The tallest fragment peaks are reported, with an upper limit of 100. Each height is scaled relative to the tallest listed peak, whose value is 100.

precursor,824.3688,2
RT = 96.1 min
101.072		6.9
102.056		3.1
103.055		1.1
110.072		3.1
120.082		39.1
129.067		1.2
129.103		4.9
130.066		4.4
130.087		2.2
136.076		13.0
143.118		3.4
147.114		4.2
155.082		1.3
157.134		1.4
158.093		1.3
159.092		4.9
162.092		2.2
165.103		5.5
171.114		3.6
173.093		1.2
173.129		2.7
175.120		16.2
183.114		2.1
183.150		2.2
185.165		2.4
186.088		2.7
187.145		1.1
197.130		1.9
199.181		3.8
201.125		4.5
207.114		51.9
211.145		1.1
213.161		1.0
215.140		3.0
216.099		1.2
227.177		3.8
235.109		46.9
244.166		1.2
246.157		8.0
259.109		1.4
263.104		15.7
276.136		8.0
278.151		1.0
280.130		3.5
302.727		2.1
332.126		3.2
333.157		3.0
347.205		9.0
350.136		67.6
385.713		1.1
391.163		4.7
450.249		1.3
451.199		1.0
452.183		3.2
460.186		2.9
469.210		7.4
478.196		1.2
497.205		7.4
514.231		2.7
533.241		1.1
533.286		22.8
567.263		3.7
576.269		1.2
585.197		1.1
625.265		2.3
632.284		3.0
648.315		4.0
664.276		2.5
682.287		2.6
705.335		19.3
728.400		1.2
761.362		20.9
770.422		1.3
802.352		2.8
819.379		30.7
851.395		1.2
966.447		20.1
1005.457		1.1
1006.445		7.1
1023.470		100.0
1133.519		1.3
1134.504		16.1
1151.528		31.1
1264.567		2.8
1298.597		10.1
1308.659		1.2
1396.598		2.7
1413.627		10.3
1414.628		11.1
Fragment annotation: 101.072 (Imm-Q), 120.082 (Imm-F), 155.082 (internal TA-H2O), 158.093 (y1-NH3), 159.092 (Imm-W), 173.093 (internal TA), 175.120 (y1), 186.088 (internal QG), 207.114 (a2), 235.109 (b2), 246.157 (y2), 263.104 (internal FD), 276.136 (internal FQ), 332.126 (b3-H2O), 333.157 (internal FQG), 347.205 (y3), 350.136 (b3), 391.163 (internal DFQ), 460.186 (internal GDWT), 469.210 (a4), 497.205 (b4), 533.286 (y4), 567.263 (y10-H2O(2+)), 576.269 (y10(2+)), 625.265 (b5), 648.315 (y5), 664.276 (b6-H2O), 682.287 (b6), 705.335 (y6), 802.352 (y7-NH3), 819.379 (y7), 966.447 (y8), 1005.457 (y9-H2O), 1006.445 (y9-NH3), 1023.470 (y9), 1133.519 (y10-H2O), 1134.504 (y10-NH3), 1151.528 (y10), 1298.597 (y11), 1396.598 (y12-NH3), 1413.627 (y12), 1414.628 (y12 13C)
First choice: SFDFQGFNGDWTAR
Certainty: 0.99
PTMs: none
Mass error: +7.1 ppm
Matched intensity: 82%
Species: Homo sapiens

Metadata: Sample from Homo sapiens. Ions fragmented via HCD.